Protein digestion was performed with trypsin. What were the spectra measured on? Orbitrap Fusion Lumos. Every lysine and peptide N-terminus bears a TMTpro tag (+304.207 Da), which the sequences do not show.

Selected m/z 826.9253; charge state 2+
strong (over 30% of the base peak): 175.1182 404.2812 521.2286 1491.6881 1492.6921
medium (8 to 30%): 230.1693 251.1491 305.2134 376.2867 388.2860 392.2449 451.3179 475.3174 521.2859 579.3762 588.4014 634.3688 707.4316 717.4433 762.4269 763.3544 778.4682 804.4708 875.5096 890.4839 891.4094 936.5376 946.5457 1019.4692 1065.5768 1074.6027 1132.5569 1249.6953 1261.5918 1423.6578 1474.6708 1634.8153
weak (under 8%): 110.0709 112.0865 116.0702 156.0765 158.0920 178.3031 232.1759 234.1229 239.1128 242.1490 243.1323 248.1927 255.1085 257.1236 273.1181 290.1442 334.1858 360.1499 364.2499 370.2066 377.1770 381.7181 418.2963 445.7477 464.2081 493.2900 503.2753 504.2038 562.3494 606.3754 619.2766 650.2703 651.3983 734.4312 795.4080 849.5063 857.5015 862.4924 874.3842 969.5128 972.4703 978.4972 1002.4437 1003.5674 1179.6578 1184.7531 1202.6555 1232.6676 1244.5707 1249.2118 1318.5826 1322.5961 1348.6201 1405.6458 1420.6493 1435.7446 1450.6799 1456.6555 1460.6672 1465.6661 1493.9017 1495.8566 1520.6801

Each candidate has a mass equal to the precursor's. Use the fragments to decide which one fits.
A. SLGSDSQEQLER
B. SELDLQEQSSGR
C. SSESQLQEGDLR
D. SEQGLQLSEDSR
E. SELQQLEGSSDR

SELQQLEGSSDR, choice E.

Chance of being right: 0.99
Ion assignments: 112.0865 -> immonium R-NH3 | 158.0920 -> y(1)-NH3 | 175.1182 -> y(1) | 273.1181 -> y(2)-NH3 | 290.1442 -> y(2) | 305.2134 -> cleaved tag | 360.1499 -> y(3)-NH3 | 364.2499 -> a(1) | 370.2066 -> int LQQ | 377.1770 -> y(3) | 392.2449 -> b(1) | 464.2081 -> y(4) | 493.2900 -> a(2) | 503.2753 -> b(2)-H2O | 504.2038 -> y(5)-NH3 | 521.2286 -> y(5) | 521.2859 -> b(2) | 606.3754 -> a(3) | 634.3688 -> b(3) | 650.2703 -> y(6) | 734.4312 -> a(4) | 762.4269 -> b(4) | 763.3544 -> y(7) | 862.4924 -> a(5) | 874.3842 -> y(8)-NH3 | 890.4839 -> b(5) | 891.4094 -> y(8) | 1002.4437 -> y(9)-NH3 | 1003.5674 -> b(6) | 1019.4692 -> y(9) | 1132.5569 -> y(10) | 1244.5707 -> y(11)-NH3 | 1261.5918 -> y(11)